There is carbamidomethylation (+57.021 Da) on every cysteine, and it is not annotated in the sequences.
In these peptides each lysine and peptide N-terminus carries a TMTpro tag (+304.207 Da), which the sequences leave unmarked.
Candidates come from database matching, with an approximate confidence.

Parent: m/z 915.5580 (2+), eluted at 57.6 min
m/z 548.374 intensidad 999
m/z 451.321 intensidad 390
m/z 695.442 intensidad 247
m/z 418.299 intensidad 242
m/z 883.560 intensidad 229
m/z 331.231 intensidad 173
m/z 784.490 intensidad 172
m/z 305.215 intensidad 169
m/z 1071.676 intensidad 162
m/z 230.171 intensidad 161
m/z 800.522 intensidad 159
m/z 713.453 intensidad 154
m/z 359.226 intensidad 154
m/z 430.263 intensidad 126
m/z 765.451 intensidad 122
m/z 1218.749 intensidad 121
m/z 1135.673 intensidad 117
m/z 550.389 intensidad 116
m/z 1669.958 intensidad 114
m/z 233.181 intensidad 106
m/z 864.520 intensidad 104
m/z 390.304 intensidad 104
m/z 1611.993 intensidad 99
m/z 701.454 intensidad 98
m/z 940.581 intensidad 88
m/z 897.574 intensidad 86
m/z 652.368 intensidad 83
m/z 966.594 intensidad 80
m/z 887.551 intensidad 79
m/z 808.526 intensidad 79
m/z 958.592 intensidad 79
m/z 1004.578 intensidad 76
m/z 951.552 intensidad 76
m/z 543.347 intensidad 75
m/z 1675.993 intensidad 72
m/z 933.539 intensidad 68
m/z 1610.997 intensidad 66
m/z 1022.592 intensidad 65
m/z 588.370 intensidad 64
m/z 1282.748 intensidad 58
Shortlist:
1. LM[Oxidation]SIVSALFPK, 0.99
Formula: C73[13C]14H146N14[15N]4O21S
Theoretical neutral mass: 1829.0982 Da
Intensity explained: 70%
Bonds covered: 9 of 10
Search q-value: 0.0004
Taxon: Homo sapiens
Order not fixed by the main ion series: M2-S3
Assigned peaks:
  305.215 tag ion
  390.304 a1+
  418.299 b1+
  451.321 y1+
  548.374 y2+
  588.370 b3-CH4SO+
  652.368 b3+
  695.442 y3+
  701.454 b4-CH4SO+
  765.451 b4+
  800.522 b5-CH4SO+
  808.526 y4+
  864.520 b5+
  883.560 p-CH4SO++
  887.551 b6-CH4SO+
  933.539 b6-H2O+
  951.552 b6+
  958.592 b7-CH4SO+
  966.594 y6+
  1004.578 b7-H2O+
  1022.592 b7+
  1071.676 b8-CH4SO+
  1135.673 b8+
  1218.749 b9-CH4SO+
  1282.748 b9+

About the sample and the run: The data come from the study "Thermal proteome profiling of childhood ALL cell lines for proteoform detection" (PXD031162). Sample: Homo sapiens. Experimental condition: material: cells; health: childhood B cell precursor acute lymphoblastic leukemia; extract: soluble protein after heat treatment; fraction: 56. Digest: trypsin. Instrument = Q Exactive HF; fragmentation = HCD.